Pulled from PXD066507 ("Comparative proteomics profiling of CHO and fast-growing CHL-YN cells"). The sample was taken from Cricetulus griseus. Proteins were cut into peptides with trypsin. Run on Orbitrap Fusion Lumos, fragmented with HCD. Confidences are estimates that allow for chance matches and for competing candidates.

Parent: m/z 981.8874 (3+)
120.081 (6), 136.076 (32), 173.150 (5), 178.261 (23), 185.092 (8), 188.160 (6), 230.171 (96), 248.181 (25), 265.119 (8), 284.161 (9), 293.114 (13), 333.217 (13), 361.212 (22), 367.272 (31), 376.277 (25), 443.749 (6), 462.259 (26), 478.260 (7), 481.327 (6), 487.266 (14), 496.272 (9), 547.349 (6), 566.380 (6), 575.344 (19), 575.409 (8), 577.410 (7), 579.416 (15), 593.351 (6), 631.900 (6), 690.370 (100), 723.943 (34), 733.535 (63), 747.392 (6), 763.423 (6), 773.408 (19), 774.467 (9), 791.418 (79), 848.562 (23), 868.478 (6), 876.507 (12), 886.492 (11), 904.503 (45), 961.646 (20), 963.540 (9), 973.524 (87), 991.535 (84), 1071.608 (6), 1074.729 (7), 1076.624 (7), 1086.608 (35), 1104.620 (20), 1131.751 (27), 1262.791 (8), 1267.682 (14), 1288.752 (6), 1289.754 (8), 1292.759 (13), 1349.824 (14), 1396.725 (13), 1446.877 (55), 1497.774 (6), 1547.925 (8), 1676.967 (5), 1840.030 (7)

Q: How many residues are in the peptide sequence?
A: It contains 20 residues.

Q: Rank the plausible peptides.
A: [+229.1629]-MTLDTLSIYETPSMGLLDK[+229.1629]K[+229.1629] (99%)

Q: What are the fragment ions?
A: {"immonium Y": 136.076, "internal PS": 185.092, "whole tag": 230.171, "internal YE-CO": 265.119, "internal YE": 293.114, "a1": 333.217, "b1": 361.212, "y2++": 367.272, "y1": 376.277, "b2": 462.259, "y4++": 481.327, "a3": 547.349, "y6++": 566.380, "b3": 575.344, "y7++": 631.900, "b4": 690.370, "y9++": 723.943, "y2": 733.535, "a5": 763.423, "b5-H2O": 773.408, "y10++": 774.467, "b5": 791.418, "y3": 848.562, "a6": 876.507, "b6-H2O": 886.492, "b6": 904.503, "y4": 961.646, "a7": 963.540, "b7-H2O": 973.524, "b7": 991.535, "y5": 1074.729, "a8": 1076.624, "b8-H2O": 1086.608, "b8": 1104.620, "y6": 1131.751, "y7": 1262.791, "b9": 1267.682, "y8": 1349.824, "b10": 1396.725, "y9": 1446.877, "b11": 1497.774, "y10": 1547.925, "y11": 1676.967, "y12": 1840.030}

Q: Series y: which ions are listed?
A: y1, y2, y3, y4, y5, y6, y7, y8, y9, y10, y11 and y12.

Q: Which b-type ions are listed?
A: b1, b2, b3, b4, b5, b6, b7, b8, b9, b10 and b11.

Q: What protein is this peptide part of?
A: Eukaryotic translation initiation factor 3 subunit B (Eif3b, A0A3L7HQ14), residues 428 to 447.

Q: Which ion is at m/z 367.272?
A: mz=367.272; ion=y2++; description=the last 2 residues (KK), charge 2+